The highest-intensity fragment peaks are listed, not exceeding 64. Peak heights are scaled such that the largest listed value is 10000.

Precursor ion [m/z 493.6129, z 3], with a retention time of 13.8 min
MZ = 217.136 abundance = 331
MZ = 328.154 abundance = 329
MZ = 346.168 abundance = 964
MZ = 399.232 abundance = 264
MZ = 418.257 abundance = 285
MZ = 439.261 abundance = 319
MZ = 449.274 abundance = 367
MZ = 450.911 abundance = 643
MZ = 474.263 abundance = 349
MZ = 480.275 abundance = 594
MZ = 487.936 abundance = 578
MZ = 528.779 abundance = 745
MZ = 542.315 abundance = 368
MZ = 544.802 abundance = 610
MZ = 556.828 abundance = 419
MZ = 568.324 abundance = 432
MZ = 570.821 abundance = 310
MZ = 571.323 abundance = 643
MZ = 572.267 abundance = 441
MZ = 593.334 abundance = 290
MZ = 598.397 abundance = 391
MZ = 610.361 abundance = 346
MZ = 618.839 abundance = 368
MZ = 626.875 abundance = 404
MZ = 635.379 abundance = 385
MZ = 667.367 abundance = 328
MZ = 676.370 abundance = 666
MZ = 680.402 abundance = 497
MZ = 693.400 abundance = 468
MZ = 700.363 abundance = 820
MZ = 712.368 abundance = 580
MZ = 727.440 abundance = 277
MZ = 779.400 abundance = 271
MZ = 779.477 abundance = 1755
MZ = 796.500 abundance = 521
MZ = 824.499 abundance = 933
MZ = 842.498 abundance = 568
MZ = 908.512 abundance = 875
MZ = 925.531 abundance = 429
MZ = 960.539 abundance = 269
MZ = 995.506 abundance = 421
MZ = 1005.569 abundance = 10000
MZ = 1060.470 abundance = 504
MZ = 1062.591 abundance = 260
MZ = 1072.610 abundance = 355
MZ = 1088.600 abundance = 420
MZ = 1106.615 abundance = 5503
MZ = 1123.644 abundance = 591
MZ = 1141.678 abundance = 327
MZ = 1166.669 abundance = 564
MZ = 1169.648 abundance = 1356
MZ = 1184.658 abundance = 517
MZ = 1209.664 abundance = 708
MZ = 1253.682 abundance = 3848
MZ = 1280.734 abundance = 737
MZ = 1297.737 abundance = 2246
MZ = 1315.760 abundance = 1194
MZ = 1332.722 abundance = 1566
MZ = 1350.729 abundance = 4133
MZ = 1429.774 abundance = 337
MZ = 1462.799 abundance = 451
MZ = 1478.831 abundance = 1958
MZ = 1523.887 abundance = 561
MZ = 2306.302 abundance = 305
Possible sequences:
1. KPFTPEVRKTLY [99%]
Elemental formula: C70H111N17O18
Precursor error: -8.4 ppm
Backbone bonds with an ion: 10 of 11
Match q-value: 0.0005
Measured neutral mass: 1477.817 Da
Fragment annotation:
  1005.569 y8
  1106.615 y9
  1350.729 y11
  1253.682 y10
  1297.737 b11
  1478.831 precursor
  779.477 y6
  1332.722 y11-H2O
  346.168 int(PFT)
  908.512 y7
  700.363 b6
  1280.734 b11-NH3
  571.323 b5
  450.911 y11(3+)
  544.802 y9-H2O(2+)
  487.936 precursor-NH3(3+)
  1166.669 b10-H2O
  1184.658 b10
  680.402 y5
  572.267 int(PFTPE)
  1088.600 y9-H2O
  542.315 b9(2+)
  618.839 y10-NH3(2+)
  474.263 b4
  610.361 int(PEVRK)
  667.367 y11-NH3(2+)

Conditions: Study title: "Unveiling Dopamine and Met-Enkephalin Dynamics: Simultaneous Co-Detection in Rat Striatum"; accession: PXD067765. Source organism: Rattus norvegicus. Fast-scan cyclic voltammetry at carbon microelectrodes was used to co-detect dopamine and met-enkephalin release in rat striatal slices under electrical stimulation of varying parameters. Peptides released from slices were captured on C18 microbeads and analysed by mass spectrometry to validate the enkephalin signals. Conditions of this sample: material: striatal slice releasate; extract: C18 microbead capture. Keep in mind that nobody digested this sample with a protease before measuring it. Tandem mass spectra were obtained on timsTOF Pro 2.